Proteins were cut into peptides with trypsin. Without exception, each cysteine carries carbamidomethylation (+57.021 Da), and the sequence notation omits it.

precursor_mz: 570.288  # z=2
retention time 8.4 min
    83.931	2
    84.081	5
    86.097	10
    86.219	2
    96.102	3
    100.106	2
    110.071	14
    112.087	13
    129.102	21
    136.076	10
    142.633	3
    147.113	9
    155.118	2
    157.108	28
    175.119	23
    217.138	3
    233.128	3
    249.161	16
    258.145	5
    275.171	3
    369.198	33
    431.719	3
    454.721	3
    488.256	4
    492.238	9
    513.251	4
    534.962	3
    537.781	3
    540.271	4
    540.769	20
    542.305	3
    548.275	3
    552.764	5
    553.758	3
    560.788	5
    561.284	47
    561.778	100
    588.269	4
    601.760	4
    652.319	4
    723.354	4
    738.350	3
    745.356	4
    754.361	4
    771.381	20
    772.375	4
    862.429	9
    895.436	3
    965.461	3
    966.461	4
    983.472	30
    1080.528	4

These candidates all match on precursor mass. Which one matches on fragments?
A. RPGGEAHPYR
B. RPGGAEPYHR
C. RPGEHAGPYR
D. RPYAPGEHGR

It is D, RPYAPGEHGR. For the b and y ions, the match counts are 5 for A, 5 for B, 4 for C and 10 for D.

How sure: 99%
Fragment matches: immonium H (110.071) | immonium R-NH3 (112.087) | immonium Y (136.076) | y1-H2O+ (157.108) | y1+ (175.119) | y3+ (369.198) | b8++ (454.721) | b4+ (488.256) | y9++ (492.238) | p-H2O++ (561.284) | p-NH3++ (561.778) | y6+ (652.319) | y7+ (723.354) | b7-NH3+ (754.361) | b7+ (771.381) | b9+ (965.461) | y9+ (983.472)